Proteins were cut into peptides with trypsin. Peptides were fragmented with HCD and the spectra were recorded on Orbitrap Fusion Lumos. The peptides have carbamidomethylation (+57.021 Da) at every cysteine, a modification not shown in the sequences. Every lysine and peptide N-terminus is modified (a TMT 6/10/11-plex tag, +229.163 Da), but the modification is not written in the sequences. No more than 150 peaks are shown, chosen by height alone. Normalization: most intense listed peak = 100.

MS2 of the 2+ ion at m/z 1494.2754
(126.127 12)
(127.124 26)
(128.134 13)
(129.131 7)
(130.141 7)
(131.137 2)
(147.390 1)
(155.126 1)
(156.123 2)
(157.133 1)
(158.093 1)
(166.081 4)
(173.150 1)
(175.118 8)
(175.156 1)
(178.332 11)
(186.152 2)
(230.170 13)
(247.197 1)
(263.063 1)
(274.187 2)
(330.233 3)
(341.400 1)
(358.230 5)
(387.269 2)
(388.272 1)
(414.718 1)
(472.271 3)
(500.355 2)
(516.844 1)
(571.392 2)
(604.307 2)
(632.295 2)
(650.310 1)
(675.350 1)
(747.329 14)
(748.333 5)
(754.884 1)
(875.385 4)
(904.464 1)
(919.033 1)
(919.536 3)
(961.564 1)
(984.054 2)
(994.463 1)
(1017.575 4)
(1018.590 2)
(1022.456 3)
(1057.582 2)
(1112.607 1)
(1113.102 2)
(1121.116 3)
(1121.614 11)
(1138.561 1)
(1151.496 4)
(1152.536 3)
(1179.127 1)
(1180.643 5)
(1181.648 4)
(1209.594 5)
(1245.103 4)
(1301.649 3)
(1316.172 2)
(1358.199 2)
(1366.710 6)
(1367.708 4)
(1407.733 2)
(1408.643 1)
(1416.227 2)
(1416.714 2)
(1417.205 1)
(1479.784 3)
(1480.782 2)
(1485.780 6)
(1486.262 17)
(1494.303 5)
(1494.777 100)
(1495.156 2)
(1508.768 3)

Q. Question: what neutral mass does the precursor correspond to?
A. That works out to 2986.536 Da: (m/z − 1.00728) × 2.

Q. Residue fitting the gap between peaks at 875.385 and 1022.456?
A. A difference of 147.071 is observed; it matches phenylalanine (F), residue mass 147.068.

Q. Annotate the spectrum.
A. 175.118 -> y1; 274.187 -> y2; 387.269 -> y3; 500.355 -> y4; 571.392 -> y5; 1017.575 -> y9; 1180.643 -> y10; 1366.710 -> y12; 1479.784 -> y13; 919.033 -> y14^2; 1121.116 -> y17^2; 358.230 -> b1; 472.271 -> b2; 632.295 -> b3; 747.329 -> b4; 875.385 -> b5; 1022.456 -> b6; 1151.496 -> b7; 1508.768 -> b8; 904.464 -> b11^2; 158.093 -> y1-NH3; 675.350 -> y12-NH3^2; 1112.607 -> y17-NH3^2; 330.233 -> a1; 604.307 -> a3; 994.463 -> a6; 1485.780 -> precursor-NH3^2; 230.170 -> tag ion; 126.127 -> reporter; 127.124 -> reporter; 128.134 -> reporter; 129.131 -> reporter; 130.141 -> reporter; 131.137 -> reporter; 748.333 -> b4 iso1; 919.536 -> y14^2 iso1; 1113.102 -> y17-NH3^2 iso1; 1181.648 -> y10 iso1; 1367.708 -> y12 iso1; 1480.782 -> y13 iso1

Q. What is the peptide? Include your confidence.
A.
  QNCDQFEKLGEYGFQNALIVR (near certain)

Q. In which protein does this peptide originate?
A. Albumin (ALB, P02769, Bos taurus), residues 413 to 433.

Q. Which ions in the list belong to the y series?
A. y1, y2, y3, y4, y5, y9, y10, y12, y13, y14 and y17.

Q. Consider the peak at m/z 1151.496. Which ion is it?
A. m/z 1151.496 is due to b7, that is, the first 7 residues (QNCDQFE), charge 1+.

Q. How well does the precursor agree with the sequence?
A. m/z calculated: 1494.2761. Resulting error: -0.5 ppm.